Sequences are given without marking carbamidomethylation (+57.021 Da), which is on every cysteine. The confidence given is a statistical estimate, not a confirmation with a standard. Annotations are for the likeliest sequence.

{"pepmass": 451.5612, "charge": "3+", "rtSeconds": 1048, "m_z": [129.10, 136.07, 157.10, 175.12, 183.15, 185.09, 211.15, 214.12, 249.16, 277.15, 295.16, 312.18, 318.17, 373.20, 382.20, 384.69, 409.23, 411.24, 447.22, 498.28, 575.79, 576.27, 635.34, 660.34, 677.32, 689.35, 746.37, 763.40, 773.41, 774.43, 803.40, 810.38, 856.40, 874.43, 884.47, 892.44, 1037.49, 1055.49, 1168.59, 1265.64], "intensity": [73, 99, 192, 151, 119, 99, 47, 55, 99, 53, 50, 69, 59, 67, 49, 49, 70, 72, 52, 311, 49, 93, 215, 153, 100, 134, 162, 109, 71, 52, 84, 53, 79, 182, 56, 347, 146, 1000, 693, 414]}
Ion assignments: 136.07 = imm Y, 157.10 = a2, 175.12 = y1, 183.15 = int PL-28, 185.09 = b2, 211.15 = int PL, 249.16 = int LY-28, 277.15 = int LY, 312.18 = y2, 318.17 = y5^2, 373.20 = y6-18^2, 382.20 = y6^2, 411.24 = y3, 498.28 = y4, 575.79 = y9-18^2, 576.27 = y9-17^2, 635.34 = y5, 746.37 = y6-17, 763.40 = y6, 874.43 = y7-18, 892.44 = y7, 1037.49 = y8-18, 1055.49 = y8, 1168.59 = y9, 1265.64 = y10
Peptide call: SPLYEQHSVHR (confident)
Mods: none; Formula: C59H89N19O18; Error: -1.1 ppm; Intensity explained: 81%; Cleavages seen: 10 of 10; Protein match: Proteasome subunit alpha type-2 (Prosalpha2, P40301); Protein positions: 54-64; Observed mass: 1351.662 Da; Order not shown by the fragments: none

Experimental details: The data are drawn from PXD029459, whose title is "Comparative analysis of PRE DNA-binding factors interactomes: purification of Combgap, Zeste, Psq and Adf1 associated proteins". Sampled organism(s): Drosophila melanogaster. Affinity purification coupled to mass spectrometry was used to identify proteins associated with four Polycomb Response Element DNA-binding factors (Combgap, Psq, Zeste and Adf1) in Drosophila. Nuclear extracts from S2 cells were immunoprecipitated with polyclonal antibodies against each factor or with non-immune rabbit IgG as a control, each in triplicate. The sample: strain: S2 cells; material: nuclear extract; extract: immunoprecipitation eluate. Protease for the digest: trypsin. Measured on Orbitrap Fusion Lumos.